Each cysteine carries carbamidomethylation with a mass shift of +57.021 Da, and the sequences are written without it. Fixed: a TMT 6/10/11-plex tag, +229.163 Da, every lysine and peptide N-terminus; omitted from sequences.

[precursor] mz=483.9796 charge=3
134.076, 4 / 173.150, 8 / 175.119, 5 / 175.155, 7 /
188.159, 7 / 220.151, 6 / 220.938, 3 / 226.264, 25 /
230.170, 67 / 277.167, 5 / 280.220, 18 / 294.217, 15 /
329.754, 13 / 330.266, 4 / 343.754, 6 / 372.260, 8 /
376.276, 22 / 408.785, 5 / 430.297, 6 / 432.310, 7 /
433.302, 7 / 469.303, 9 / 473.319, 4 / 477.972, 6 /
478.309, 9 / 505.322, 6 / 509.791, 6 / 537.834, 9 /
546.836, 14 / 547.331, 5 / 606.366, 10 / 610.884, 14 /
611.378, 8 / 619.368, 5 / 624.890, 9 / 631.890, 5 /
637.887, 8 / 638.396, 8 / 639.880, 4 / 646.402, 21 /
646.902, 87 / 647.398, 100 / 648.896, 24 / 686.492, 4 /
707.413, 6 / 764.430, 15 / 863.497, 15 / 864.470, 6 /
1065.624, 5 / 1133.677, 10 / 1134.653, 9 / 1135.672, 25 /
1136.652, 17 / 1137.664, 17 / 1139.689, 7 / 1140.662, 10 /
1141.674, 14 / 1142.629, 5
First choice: KVGTTEK
Confidence in the match: 99%
Other possibilities: none in contention
PTMs: only the fixed ones; Molecular formula: C56[13C]12H119N12[15N]3O18; Precursor error: -0.1 ppm; Backbone bonds with an ion: 6 of 6; Source protein: Beta-catenin-like protein 1 (CTNNBL1, Q8WYA6); Location: 395-401; Observed mass: 1448.917 Da; Residues the ladder does not order: none
Interpreted peaks: {"whole tag": 230.17, "b1(2+)": 294.22, "b2(2+)": 343.75, "b3(2+)": 372.26, "y1": 376.28, "b5(2+)": 473.32, "prec-18(3+)": 477.97, "prec-17(3+)": 478.31, "y2": 505.32, "b6(2+)": 537.83, "y3": 606.37, "b2": 686.49, "y4": 707.41, "y5": 764.43, "y6": 863.50}

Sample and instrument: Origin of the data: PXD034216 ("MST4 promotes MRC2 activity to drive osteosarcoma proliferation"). The sample material stems from Homo sapiens. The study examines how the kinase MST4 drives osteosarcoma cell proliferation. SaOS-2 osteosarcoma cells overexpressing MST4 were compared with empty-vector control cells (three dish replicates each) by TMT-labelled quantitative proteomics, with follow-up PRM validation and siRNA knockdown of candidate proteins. Protease used: trypsin. The mass spectrometer used was Orbitrap Fusion, with HCD as the fragmentation method.